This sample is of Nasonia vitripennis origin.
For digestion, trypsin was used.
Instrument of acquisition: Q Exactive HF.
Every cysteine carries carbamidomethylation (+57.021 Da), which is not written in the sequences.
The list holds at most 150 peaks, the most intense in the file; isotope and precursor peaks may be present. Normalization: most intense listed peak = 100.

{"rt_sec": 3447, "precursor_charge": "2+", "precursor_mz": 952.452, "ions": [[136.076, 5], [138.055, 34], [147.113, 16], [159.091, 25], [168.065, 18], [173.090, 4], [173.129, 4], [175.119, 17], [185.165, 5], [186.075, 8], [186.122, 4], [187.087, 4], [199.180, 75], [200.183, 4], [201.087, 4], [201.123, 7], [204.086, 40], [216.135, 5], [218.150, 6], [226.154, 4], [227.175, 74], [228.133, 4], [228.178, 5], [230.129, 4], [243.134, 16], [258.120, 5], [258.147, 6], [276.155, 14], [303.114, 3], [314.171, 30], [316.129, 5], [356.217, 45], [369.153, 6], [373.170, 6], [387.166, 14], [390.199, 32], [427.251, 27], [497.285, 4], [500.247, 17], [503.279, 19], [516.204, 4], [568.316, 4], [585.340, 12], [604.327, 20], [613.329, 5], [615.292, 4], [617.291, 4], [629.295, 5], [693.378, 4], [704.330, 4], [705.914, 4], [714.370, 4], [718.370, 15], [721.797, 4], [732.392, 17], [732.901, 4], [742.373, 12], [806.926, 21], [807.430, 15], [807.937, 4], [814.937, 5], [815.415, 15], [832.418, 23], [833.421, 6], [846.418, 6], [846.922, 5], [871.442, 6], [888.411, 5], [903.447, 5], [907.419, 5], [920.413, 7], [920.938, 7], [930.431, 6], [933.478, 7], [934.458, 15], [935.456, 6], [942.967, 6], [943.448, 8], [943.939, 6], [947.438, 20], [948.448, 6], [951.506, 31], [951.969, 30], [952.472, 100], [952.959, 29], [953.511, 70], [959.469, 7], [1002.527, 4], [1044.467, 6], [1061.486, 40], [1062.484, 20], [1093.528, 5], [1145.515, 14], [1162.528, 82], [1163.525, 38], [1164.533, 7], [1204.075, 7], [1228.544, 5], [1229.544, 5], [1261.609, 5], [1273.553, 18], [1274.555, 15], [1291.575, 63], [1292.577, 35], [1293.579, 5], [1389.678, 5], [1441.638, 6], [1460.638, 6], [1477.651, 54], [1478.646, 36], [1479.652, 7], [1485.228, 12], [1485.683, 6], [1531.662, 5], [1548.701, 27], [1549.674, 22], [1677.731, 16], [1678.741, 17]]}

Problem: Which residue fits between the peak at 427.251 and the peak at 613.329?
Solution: A gap of 186.078 fits tryptophan (W), residue mass 186.079.

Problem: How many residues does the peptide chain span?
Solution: Its length is 16 residues.

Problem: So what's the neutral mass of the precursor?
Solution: Evaluating 2 × (m/z − 1.00728) gives 1902.889 Da.

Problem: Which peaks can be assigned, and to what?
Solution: 147.113 is y1, 276.155 is y2, 390.199 is y3, 503.279 is y4, 604.327 is y5, 718.370 is y6, 832.418 is y7, 947.438 is y8, 1061.486 is y9, 1162.528 is y10, 1291.575 is y11, 1477.651 is y12, 1548.701 is y13, 1677.731 is y14, 227.175 is b2, 356.217 is b3, 427.251 is b4, 613.329 is b5, 742.373 is b6, 258.147 is y2-H2O, 373.170 is y3-NH3, 1044.467 is y9-NH3, 1145.515 is y10-NH3, 1273.553 is y11-H2O, 1460.638 is y12-NH3, 1531.662 is y13-NH3, 199.180 is a2, 585.340 is a5, 943.448 is p-H2O(2+), 173.090 is int EA-CO, 201.087 is int EA, 228.133 is int LN, 230.129 is int AW-CO, 243.134 is int LE, 258.120 is int AW, 314.171 is int LEA, 316.129 is int WE, 369.153 is int EAW-H2O, 387.166 is int EAW, 500.247 is int LEAW, 516.204 is int EAWE, 159.091 is imm W, 200.183 is a2+i, 228.178 is b2+i, 833.421 is y7+i, 948.448 is y8+i, 1062.484 is y9+i, 1163.525 is y10+i, 1164.533 is y10+2i, 1274.555 is y11-H2O+i, 1292.577 is y11+i, 1293.579 is y11+2i, 1478.646 is y12+i, 1479.652 is y12+2i, 1678.741 is y14+i

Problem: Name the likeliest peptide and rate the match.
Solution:
1) ILEAWETNDNNTLNEK (confidence 0.99)